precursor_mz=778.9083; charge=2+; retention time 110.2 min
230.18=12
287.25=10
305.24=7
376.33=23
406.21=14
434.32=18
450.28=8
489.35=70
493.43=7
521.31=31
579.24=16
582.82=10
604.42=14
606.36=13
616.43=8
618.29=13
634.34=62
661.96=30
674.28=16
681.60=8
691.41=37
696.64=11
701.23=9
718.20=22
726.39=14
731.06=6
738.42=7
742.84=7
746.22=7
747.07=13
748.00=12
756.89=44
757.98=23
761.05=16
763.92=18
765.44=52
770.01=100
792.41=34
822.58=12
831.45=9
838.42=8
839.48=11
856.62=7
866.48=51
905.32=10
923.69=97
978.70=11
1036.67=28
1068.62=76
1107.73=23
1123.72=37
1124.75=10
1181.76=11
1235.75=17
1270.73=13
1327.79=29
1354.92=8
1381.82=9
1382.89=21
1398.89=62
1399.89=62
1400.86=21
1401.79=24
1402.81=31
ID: (tmt)-GFSLMTGPSQFR
Confidence in the match: 0.99
Mods: a TMT 6/10/11-plex tag on the N-terminus
Explained intensity: 48%
Cleavages seen: 8 of 11
Source protein: WD-40 repeat protein (PAPYR_7682, A0ABQ8UCF2)
Protein positions: 535-546
Taxon: Paratrimastix pyriformis
Observed mass: 1555.802 Da
Order not shown by the fragments: L4-M5, G7-S9
Assignments:
287.25  b1
305.24  y2-NH3
406.21  a2
434.32  b2
450.28  y3
493.43  a3
521.31  b3
606.36  a4
634.34  y5 or b4
674.28  y6-NH3
691.41  y6
765.44  b5
770.01  p-H2O 2+
792.41  y7
838.42  a6
866.48  b6
923.69  y8 or b7
1036.67  y9
1107.73  b9
1123.72  y10
1124.75  y10 13C
1235.75  b10
1270.73  y11
1354.92  a11
1382.89  b11

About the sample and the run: Origin (species): Paratrimastix pyriformis. Sample conditions: material: cells; tmt channels: differential centrifugation subcellular fractions (LOPIT). The proteins were cleaved with trypsin. For these measurements the instrument was Orbitrap Fusion and fragmentation was done by CID. Expect fragment mass errors of up to 0.5 m/z.